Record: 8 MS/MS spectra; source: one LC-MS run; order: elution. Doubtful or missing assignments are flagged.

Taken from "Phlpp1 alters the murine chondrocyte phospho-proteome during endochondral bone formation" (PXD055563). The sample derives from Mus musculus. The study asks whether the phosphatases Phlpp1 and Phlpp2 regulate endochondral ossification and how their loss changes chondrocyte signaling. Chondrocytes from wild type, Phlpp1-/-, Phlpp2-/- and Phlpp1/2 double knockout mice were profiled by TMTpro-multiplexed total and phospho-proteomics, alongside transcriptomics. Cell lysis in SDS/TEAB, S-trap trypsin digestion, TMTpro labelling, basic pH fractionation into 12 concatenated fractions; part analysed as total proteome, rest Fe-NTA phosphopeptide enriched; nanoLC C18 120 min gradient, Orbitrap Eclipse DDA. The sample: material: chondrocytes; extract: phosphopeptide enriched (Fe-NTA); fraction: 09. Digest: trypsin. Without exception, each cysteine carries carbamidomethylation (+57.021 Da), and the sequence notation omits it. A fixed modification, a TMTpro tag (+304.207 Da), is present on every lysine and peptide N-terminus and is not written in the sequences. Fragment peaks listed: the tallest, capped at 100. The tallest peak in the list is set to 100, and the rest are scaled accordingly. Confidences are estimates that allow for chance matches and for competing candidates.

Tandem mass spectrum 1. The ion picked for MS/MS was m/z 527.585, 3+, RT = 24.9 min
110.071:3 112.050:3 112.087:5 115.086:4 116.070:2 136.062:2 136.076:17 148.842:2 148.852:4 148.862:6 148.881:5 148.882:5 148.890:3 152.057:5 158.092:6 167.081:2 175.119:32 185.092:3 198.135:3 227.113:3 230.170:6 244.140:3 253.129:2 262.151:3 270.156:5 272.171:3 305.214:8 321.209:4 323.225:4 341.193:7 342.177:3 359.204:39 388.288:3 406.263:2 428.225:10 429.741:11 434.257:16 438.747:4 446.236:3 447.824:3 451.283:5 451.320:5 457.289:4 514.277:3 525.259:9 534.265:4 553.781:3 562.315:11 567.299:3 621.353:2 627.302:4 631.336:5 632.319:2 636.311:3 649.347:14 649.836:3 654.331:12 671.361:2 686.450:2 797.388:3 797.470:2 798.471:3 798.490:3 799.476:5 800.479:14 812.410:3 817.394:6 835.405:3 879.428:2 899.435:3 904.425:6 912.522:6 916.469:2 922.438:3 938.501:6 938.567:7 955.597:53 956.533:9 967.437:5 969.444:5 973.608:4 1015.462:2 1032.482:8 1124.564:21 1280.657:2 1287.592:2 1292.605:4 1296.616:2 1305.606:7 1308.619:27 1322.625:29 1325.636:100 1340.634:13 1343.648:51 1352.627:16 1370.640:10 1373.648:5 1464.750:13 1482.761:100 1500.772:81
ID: EQSYSRS(+79.97)PSR
P(correct): 90%
Also possible: EQSYS(+79.97)RSPSR (prob. 5%)
Positional isomers that this scan does not fully resolve.
Calculated mass: 1579.7316 Da | Explained intensity: 22% | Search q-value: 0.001 | Species: Mus musculus
Peak identities for the first candidate: 175.119 y1 | 262.151 y2 | 359.204 y3 | 434.257 b1 | 562.315 b2 | 649.347 b3 | 812.410 b4 | 899.435 b5 | 158.092 y1-NH3 | 244.140 y2-H2O | 341.193 y3-H2O | 342.177 y3-NH3 | 428.225 y4-H3PO4 | 671.361 y6-H3PO4 | 525.259 y9-H3PO4²⁺ | 631.336 b3-H2O | 632.319 b3-NH3 | 1124.564 b7-H3PO4 | 406.263 a1 | 621.353 a3 | 112.087 R-NH3 immonium | 136.076 Y immonium | 305.214 cleaved tag

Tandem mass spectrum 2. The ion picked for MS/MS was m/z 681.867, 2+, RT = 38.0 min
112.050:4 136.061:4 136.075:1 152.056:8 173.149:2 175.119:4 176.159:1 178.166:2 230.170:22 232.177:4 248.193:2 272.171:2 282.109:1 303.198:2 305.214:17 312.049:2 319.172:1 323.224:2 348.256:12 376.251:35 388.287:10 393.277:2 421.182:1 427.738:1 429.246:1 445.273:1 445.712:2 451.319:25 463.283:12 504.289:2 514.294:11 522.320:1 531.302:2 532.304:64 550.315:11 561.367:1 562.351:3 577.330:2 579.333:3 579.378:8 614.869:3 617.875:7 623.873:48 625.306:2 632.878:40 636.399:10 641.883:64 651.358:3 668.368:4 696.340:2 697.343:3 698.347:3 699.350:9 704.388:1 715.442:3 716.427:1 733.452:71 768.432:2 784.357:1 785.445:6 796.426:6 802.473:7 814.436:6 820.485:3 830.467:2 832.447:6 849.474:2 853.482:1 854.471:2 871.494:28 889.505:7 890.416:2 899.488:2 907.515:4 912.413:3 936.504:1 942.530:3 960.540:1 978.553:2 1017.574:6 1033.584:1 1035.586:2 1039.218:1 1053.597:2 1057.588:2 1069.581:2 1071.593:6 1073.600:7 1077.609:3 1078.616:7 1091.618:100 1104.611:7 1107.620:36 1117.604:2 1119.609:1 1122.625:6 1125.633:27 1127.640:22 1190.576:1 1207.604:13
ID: ASS(+79.97)PGQK
P(correct): 98%
Also possible: none found
Calculated mass: 1361.7201 Da | Explained intensity: 36% | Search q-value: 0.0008 | Species: Mus musculus
Peak identities: 451.319 y1 | 579.378 y2 | 636.399 y3 | 733.452 y4 | 376.251 b1 | 463.283 b2 | 784.357 b5 | 912.413 b6 | 561.367 y2-H2O | 562.351 y2-NH3 | 715.442 y4-H2O | 716.427 y4-NH3 | 802.473 y5-H3PO4 | 889.505 y6-H3PO4 | 445.273 b2-H2O | 532.304 b3-H3PO4 | 814.436 b6-H3PO4 | 348.256 a1 | 632.878 p-H3PO4²⁺ | 305.214 cleaved tag

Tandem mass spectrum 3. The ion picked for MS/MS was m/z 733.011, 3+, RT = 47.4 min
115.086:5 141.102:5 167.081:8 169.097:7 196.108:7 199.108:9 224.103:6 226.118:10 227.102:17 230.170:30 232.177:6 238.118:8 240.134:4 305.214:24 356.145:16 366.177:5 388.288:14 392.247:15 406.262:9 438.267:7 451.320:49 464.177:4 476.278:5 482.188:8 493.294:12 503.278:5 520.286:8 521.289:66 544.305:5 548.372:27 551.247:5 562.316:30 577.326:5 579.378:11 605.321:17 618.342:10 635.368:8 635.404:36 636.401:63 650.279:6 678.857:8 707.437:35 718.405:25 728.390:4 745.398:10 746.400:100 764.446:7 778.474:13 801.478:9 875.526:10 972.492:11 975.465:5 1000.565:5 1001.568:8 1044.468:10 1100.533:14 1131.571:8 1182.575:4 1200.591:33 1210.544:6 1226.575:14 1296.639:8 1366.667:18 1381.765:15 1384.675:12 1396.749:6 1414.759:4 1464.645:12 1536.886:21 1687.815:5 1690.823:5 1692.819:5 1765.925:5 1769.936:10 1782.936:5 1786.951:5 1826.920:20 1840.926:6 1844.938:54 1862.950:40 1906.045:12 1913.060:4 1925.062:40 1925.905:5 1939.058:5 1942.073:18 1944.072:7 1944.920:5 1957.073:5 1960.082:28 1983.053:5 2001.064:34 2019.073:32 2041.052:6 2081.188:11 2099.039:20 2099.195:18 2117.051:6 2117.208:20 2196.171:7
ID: GNEPGSERS(+79.97)PS(+79.97)PSK
P(correct): 90%
Also possible: none found
Calculated mass: 2196.0110 Da | Explained intensity: 14% | Species: Mus musculus
Peak identities: 451.320 y1 | 635.404 y3 | 476.278 b2 | 605.321 b3 | 975.465 b7 | 1131.571 b8 | 801.478 y5-H3PO4 | 1200.591 b9-H3PO4 | 1464.645 b11-H3PO4 | 577.326 a3 | 305.214 cleaved tag

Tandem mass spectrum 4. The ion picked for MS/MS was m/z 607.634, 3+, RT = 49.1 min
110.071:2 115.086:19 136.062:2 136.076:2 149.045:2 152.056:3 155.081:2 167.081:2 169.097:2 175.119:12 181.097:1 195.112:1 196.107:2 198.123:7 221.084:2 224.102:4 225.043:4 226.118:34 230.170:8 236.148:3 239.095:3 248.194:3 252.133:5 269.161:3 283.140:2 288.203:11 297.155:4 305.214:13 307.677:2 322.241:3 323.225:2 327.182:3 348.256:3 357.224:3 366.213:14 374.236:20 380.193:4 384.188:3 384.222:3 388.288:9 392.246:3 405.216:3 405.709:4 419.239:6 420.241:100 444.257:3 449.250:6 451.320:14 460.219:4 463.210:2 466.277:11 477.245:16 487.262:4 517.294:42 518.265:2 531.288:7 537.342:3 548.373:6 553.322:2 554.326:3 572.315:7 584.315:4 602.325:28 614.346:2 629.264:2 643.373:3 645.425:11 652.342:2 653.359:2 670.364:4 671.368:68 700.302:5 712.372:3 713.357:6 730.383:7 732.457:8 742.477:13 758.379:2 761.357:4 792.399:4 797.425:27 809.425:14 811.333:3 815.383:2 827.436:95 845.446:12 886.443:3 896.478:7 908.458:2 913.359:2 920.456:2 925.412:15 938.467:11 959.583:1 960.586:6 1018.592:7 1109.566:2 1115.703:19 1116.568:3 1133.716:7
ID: DPPGPQPQASSS(+79.97)IR
P(correct): 75%
Also possible: DPPGPQPQASS(+79.97)SIR (prob. 20%); DPPGPQPQAS(+79.97)SSIR (prob. 5%)
Positional isomers that this scan does not fully resolve.
Species: Mus musculus
Peak identities for the first candidate: 175.119 y1 | 288.203 y2 | 629.264 y5 | 700.302 y6 | 925.412 y8 | 463.210 y8²⁺ | 420.241 b1 | 517.294 b2 | 614.346 b3 | 671.368 b4 | 896.478 b6 | 357.224 y3-H3PO4 | 444.257 y4-H3PO4 | 531.288 y5-H3PO4 | 602.325 y6-H3PO4 | 730.383 y7-H3PO4 | 811.333 y7-NH3 | 827.436 y8-H3PO4 | 1109.566 y11-H3PO4 | 652.342 y13-H3PO4²⁺ | 653.359 b4-H2O | 392.246 a1 | 643.373 a4 | 155.081 int. PG | 195.112 int. PP | 198.123 int. PQ-CO | 226.118 int. PQ | 252.133 int. PPG | 283.140 int. GPQ | 297.155 int. PQA | 380.193 int. PGPQ | 384.188 int. PQAS | 477.245 int. PPGPQ | 305.214 cleaved tag

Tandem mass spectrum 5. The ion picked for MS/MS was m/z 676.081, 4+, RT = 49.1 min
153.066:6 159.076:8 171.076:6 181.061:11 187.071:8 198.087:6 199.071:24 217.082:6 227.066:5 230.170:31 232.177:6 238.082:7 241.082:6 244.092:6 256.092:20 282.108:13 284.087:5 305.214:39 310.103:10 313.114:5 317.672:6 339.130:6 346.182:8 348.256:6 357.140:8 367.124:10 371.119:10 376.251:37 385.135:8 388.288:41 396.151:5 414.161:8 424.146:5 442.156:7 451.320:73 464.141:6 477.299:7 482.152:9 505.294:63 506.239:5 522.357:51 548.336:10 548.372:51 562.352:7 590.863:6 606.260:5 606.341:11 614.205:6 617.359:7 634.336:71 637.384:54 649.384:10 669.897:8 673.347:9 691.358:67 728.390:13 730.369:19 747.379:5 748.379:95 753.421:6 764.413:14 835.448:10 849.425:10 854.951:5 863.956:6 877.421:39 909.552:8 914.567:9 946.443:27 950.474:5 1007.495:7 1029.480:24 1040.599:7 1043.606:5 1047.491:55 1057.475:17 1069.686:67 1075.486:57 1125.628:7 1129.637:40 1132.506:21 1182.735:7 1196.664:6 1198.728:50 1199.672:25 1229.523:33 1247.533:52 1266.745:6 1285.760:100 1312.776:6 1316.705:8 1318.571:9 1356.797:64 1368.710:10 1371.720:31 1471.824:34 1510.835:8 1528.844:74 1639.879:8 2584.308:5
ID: AEEGGES(+79.97)EGDASEKDAK
P(correct): 99%
Also possible: none found
Calculated mass: 2700.2949 Da | Explained intensity: 65% | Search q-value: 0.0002 | Species: Mus musculus
Peak identities: 451.320 y1 | 522.357 y2 | 637.384 y3 | 1069.686 y4 | 1198.728 y5 | 1285.760 y6 | 1356.797 y7 | 1471.824 y8 | 1528.844 y9 | 376.251 b1 | 505.294 b2 | 634.336 b3 | 691.358 b4 | 748.379 b5 | 877.421 b6 | 590.863 y5-H2O²⁺ | 669.897 y7-H2O²⁺ | 1510.835 y9-H2O | 1639.879 y10-H2O | 863.956 y11-H3PO4²⁺ | 673.347 b4-H2O | 730.369 b5-H2O | 946.443 b7-H3PO4 | 1075.486 b8-H3PO4 | 1132.506 b9-H3PO4 | 1247.533 b10-H3PO4 | 1318.571 b11-H3PO4 | 348.256 a1 | 477.299 a2 | 606.341 a3 | 849.425 a6 | 159.076 int. AS | 187.071 int. EG | 199.071 int. SE-H2O | 217.082 int. SE | 244.092 int. EGG | 548.336 int. KD | 562.352 int. EK | 649.384 int. SEK | 764.413 int. SEKD | 305.214 cleaved tag

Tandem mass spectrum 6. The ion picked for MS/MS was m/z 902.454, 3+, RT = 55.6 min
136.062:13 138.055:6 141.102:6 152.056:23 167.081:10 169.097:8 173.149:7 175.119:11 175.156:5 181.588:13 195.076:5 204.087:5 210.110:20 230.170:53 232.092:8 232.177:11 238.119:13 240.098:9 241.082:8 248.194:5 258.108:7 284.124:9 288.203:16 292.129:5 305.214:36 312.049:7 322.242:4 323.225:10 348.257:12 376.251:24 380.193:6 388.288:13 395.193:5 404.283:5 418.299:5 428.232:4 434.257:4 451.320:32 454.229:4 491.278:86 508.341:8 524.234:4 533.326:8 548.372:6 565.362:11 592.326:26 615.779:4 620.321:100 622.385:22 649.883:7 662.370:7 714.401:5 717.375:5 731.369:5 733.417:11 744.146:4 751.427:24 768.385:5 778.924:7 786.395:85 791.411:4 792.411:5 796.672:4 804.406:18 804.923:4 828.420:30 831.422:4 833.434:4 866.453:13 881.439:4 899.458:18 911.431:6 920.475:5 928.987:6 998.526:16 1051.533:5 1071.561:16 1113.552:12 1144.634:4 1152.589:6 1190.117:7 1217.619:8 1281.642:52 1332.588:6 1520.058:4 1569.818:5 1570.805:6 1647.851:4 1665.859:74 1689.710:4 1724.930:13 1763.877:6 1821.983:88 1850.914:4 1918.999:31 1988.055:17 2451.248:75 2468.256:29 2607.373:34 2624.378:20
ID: ADEPS(+79.97)PPAEEKDEGGGK
P(correct): 99%
Also possible: none found
Calculated mass: 2704.3415 Da | Explained intensity: 42% | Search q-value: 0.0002 | Species: Mus musculus
Peak identities: 451.320 y1 | 508.341 y2 | 565.362 y3 | 622.385 y4 | 751.427 y5 | 866.453 y6 | 649.883 y7²⁺ | 714.401 y8²⁺ | 778.924 y9²⁺ | 1724.930 y11 | 1821.983 y12 | 376.251 b1 | 491.278 b2 | 620.321 b3 | 717.375 b4 | 733.417 y5-H2O | 1988.055 y14-H3PO4 | 786.395 b5-H3PO4 | 1051.533 b8-H3PO4 | 928.987 b12-H3PO4²⁺ | 348.257 a1 | 592.326 a3 | 395.193 int. PPAE | 524.234 int. PPAEE | 305.214 cleaved tag

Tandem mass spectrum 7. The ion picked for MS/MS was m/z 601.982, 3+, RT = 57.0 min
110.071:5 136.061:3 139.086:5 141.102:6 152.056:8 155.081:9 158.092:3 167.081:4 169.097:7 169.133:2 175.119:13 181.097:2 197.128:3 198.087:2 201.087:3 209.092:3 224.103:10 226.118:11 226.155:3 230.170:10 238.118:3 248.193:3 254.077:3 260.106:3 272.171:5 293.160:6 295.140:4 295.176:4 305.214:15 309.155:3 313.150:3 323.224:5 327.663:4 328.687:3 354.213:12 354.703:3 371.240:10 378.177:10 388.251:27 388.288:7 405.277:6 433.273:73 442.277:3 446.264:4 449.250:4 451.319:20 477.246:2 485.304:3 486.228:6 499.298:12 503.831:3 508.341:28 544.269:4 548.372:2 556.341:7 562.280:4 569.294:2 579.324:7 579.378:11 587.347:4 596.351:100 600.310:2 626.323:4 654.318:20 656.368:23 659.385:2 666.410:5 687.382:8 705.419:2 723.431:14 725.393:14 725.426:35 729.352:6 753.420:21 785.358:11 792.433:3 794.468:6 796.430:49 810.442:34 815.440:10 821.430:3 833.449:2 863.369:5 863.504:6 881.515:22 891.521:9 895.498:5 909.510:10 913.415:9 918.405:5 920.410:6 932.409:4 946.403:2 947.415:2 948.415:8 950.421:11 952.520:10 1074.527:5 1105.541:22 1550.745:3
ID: T(+79.97)PAMQPAGSAGK
P(correct): 99%
Also possible: none found
Calculated mass: 1802.9247 Da | Explained intensity: 20% | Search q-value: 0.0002 | Species: Mus musculus
Peak identities: 451.319 y1 | 508.341 y2 | 579.378 y3 | 666.410 y4 | 723.431 y5 | 794.468 y6 | 891.521 y7 | 446.264 y7²⁺ | 486.228 b1 | 654.318 b3 | 785.358 b4 | 913.415 b5 | 705.419 y5-H2O | 485.304 b2-H3PO4 | 556.341 b3-H3PO4 | 687.382 b4-H3PO4 | 815.440 b5-H3PO4 | 626.323 a3 | 305.214 cleaved tag

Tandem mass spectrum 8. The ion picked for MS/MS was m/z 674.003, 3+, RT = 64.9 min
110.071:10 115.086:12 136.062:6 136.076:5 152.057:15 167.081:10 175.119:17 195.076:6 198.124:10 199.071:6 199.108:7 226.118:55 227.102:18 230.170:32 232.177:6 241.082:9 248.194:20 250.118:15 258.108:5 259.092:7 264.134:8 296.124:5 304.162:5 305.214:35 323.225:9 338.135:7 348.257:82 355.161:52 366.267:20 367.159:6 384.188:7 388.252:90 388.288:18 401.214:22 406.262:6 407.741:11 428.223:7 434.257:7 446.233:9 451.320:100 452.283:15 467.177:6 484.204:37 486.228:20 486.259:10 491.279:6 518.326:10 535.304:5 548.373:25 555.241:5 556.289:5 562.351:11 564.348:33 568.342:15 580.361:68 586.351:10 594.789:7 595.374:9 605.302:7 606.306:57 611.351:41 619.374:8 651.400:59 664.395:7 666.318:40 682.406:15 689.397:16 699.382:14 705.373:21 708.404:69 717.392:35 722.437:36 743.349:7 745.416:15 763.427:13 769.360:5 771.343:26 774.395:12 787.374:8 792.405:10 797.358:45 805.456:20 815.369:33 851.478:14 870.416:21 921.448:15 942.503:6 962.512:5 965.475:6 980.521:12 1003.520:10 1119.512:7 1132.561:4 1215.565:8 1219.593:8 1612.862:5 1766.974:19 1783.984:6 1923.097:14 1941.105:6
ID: T(+79.97)PTMPQEEAAEK
P(correct): 99%
Also possible: none found
Calculated mass: 2018.9881 Da | Explained intensity: 34% | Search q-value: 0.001 | Species: Mus musculus
Peak identities: 451.320 y1 | 580.361 y2 | 651.400 y3 | 722.437 y4 | 851.478 y5 | 980.521 y6 | 446.233 y9³⁺ | 486.228 b1 | 815.369 b4 | 562.351 y2-H2O | 962.512 y6-H2O | 586.351 b3-H3PO4 | 666.318 b3-H2O | 717.392 b4-H3PO4 | 797.358 b4-H2O | 942.503 b6-H3PO4 | 787.374 a4 | 355.161 int. PQE | 484.204 int. PQEE | 555.241 int. PQEEA | 305.214 cleaved tag